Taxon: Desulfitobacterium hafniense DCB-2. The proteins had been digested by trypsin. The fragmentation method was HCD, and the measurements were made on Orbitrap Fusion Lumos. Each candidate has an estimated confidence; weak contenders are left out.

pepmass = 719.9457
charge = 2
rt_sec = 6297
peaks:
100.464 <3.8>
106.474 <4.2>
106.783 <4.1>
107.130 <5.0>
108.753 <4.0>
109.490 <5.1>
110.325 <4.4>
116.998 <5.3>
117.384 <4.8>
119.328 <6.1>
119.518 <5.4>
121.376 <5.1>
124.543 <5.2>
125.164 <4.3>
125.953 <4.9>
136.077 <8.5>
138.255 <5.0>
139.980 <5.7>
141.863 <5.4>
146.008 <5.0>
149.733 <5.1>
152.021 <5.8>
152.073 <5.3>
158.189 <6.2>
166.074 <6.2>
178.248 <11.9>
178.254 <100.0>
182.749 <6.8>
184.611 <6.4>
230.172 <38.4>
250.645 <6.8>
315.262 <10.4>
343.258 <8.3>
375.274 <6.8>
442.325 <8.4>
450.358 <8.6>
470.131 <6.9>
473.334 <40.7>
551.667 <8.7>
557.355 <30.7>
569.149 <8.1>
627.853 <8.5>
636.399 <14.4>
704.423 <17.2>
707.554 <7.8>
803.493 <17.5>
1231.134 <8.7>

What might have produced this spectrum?
(+229.16)-LVDFVYPK(+229.16)
Assignment confidence: 99%

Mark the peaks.
136.077: imm Y, 230.172: whole tag, 315.262: a1, 343.258: b1, 442.325: b2, 473.334: y2, 557.355: b3, 636.399: y3, 704.423: b4, 803.493: b5